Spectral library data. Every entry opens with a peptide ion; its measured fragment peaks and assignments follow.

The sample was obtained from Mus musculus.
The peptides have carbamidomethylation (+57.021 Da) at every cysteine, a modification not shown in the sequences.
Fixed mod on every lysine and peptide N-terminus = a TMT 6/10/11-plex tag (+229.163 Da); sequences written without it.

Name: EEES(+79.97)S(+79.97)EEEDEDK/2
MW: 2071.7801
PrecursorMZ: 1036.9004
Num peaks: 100
112.05 97
152.06 53
155.13 15
156.12 19
173.15 72
175.16 25
176.16 28
186.15 89
188.16 54
199.07 19
208.07 20
213.09 12
217.08 14 int. ED-CO
226.08 15
227.07 15 int. ED-H2O
229.17 31
230.17 999 cleaved tag
240.10 24
241.08 27 int. EE-H2O
245.08 25 int. ED
248.18 30
259.09 25 int. EE
268.09 22
282.11 18
306.05 34
313.24 31
330.27 19
331.22 182 a1
331.25 19
356.11 14
359.21 271 b1
376.28 479 y1
379.13 23
397.14 18
420.08 12
460.26 146 a2
473.33 16
480.17 12
488.26 250 b2
491.30 88 y2
500.05 14
508.17 18
571.29 15
589.30 129 a3
599.29 19 b3-H2O
602.34 41 y3-H2O
617.30 187 b3
620.35 155 y3
676.34 12
686.32 86 b4-H3PO4
700.34 12
704.33 30
735.37 78 y4
745.36 18
755.34 79
773.35 34
846.41 19 y5-H2O
856.39 40
864.42 44 y5
874.40 17
884.39 44
902.40 33
929.92 18
938.92 52
939.42 82
947.93 60
956.93 13
957.43 21
975.45 16 y6-H2O
985.43 26
993.46 39 y6
1003.44 19
1013.43 31
1031.44 22
1104.49 19 y7-H2O
1114.48 15
1122.50 13 y7
1132.49 13
1142.47 24
1191.52 15 y8-H3PO4
1239.49 19
1257.50 74
1260.55 47
1275.51 37
1279.56 13
1386.54 15
1389.58 13
1404.55 12
1483.56 13
1501.56 52
1518.61 14
1519.58 34
1704.70 23
1719.71 18
1720.71 25
1721.72 37
1722.72 47
1738.71 12
1739.73 21
1740.73 25
How sure: almost certain, 99%